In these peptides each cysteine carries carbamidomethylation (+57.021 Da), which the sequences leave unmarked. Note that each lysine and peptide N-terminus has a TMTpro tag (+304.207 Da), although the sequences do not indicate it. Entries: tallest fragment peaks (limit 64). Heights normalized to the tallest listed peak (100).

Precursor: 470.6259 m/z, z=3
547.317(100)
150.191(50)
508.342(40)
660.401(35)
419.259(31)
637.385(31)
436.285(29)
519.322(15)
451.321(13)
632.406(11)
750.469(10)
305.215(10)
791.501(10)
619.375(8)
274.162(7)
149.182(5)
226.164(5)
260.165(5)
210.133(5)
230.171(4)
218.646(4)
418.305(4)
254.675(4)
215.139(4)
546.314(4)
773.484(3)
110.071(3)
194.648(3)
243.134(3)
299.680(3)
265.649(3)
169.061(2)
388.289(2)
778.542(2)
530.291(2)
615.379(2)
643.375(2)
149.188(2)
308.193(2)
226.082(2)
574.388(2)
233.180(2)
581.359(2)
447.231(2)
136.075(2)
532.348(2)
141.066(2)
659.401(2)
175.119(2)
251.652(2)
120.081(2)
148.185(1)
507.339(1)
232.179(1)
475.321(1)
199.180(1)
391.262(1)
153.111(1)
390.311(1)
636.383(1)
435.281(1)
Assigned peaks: 215.139 (int. LE-CO), 226.164 (y1++), 243.134 (int. LE), 254.675 (y2++), 305.215 (intact tag), 391.262 (a1), 419.259 (b1), 451.321 (y1), 508.342 (y2), 519.322 (a2), 530.291 (b2-NH3), 547.317 (b2), 619.375 (y3-H2O), 632.406 (a3), 637.385 (y3), 643.375 (b3-NH3), 660.401 (b3), 750.469 (y4), 773.484 (b4)
Putative peptide: NQLLEGK - 99%
Bond coverage: 6 of 6
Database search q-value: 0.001
Source protein: FYVE and coiled-coil domain-containing protein 1 (FYCO1, Q9BQS8)
Measured neutral mass: 1408.856 Da
Stretches of unproven order: none

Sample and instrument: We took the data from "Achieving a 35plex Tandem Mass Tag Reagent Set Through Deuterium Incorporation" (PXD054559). Source organism: Homo sapiens. Conditions of this sample: material: cells. Digested with trypsin. Fragmented by HCD.